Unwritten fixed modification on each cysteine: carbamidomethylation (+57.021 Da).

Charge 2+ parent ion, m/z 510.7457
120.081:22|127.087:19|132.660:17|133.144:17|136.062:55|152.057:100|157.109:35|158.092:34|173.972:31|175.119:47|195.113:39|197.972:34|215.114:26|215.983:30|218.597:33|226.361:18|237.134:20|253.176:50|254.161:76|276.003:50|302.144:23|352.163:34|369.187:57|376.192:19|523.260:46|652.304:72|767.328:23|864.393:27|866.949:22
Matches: {"RPN[Deamidated]EFGSGR": 0.99}
Modifications: deamidation on N3
Formula: C42H65N15O15
Theoretical neutral mass: 1019.4785 Da
Precursor mass error: -1.6 ppm
Intensity explained: 52%
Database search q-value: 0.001
Protein match: Uncharacterized protein (PROFUN_12677, A0A2P6N725)
Location: 417-425
Species: Planoprotostelium fungivorum
Order not shown by the fragments: G6-G8
Interpreted peaks: b2 (254.161) | y6 (652.304) | b3 (369.187) | y1 (175.119) | y5 (523.260) | y1-H2O (157.109) | y1-NH3 (158.092) | b3-NH3 (352.163) | y8 (864.393) | y2-NH3 (215.114) | y7 (767.328) | y3-NH3 (302.144) | F immonium (120.081) | b2-NH3 (237.134) | y4 (376.192)

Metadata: Proteolysis: trypsin. Source instrument: Q Exactive HF.